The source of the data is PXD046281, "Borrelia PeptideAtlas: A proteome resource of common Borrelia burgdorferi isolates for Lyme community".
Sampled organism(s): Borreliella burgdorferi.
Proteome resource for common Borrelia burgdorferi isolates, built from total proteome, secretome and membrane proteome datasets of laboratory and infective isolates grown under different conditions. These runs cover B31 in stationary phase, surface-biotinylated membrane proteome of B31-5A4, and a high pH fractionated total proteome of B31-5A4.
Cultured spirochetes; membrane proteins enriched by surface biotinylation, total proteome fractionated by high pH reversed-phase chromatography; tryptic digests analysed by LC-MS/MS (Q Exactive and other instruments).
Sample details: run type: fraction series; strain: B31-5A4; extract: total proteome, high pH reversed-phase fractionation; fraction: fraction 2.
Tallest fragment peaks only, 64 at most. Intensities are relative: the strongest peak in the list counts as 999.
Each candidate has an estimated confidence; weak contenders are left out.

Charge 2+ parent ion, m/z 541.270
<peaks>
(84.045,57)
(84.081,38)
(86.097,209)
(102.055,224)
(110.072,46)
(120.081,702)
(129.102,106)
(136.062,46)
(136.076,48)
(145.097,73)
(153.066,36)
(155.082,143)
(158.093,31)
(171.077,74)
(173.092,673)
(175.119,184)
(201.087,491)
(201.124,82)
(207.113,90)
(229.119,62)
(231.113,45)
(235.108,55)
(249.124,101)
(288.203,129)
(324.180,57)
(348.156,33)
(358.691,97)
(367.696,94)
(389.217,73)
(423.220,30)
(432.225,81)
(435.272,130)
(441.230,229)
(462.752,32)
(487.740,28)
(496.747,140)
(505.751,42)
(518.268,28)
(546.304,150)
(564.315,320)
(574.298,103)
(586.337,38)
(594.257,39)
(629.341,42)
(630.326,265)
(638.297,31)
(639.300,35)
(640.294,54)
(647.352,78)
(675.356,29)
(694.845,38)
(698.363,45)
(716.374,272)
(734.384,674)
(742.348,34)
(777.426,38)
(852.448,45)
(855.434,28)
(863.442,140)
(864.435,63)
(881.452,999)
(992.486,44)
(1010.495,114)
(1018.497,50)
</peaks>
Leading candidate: AEVVIS[Phospho]DIR - 95%
Mods: phosphorylation on S6; Elemental formula: C43H77N12O18P; Calculated monoisotopic mass: 1080.5216 Da; Intensity explained: 46%; Residues whose order the peaks leave open: V3-D7
Identified fragments: {"y1": 175.12, "y2": 288.20, "y7": 881.45, "y7 2+": 441.23, "y8": 1010.50, "y8 2+": 505.75, "b2": 201.09, "y1-NH3": 158.09, "y7-H2O": 863.44, "y7-H2O 2+": 432.23, "y8-H2O": 992.49, "y8-H2O 2+": 496.75, "a2": 173.09, "internal EV-CO": 201.12, "internal EV": 229.12, "immonium E-H2O": 84.05, "immonium L/I": 86.10, "immonium E": 102.06, "y7-H2O isotope": 864.44}